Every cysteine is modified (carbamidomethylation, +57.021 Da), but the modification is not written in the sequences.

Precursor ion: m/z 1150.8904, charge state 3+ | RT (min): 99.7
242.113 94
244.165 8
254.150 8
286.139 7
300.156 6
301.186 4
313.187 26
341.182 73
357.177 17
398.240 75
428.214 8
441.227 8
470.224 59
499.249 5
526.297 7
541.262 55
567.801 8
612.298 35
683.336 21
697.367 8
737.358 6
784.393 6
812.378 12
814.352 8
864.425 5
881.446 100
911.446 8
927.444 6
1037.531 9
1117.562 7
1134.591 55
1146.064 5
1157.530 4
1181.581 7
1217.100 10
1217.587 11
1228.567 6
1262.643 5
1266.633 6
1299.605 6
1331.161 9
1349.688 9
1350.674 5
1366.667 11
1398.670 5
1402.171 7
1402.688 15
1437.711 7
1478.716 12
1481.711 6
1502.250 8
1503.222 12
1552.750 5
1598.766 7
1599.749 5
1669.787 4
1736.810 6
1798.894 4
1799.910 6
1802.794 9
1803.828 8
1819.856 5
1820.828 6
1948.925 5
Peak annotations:
| m/z | ion |
|---|---|
| 1262.64 | y27++ |
| 927.44 | b9 |
| 1599.75 | b17-H2O |
Candidates, best first:
1. INDVAGEIDSVTSSGTAPSTTVSTAATTPGSAIDTR - long shot, 35%
2. YVQQPCVALTVYVAMCHKFHVCIEWRR - long shot, 20%
3. none of these - toss-up, 45%
Precursor neutral mass: 3449.649 Da

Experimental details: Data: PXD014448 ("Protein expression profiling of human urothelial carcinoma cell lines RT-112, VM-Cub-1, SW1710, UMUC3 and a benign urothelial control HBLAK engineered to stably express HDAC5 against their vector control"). The sample originates from Homo sapiens. Proteins were proteolysed with trypsin. MS instrument: Q Exactive | fragmentation: HCD.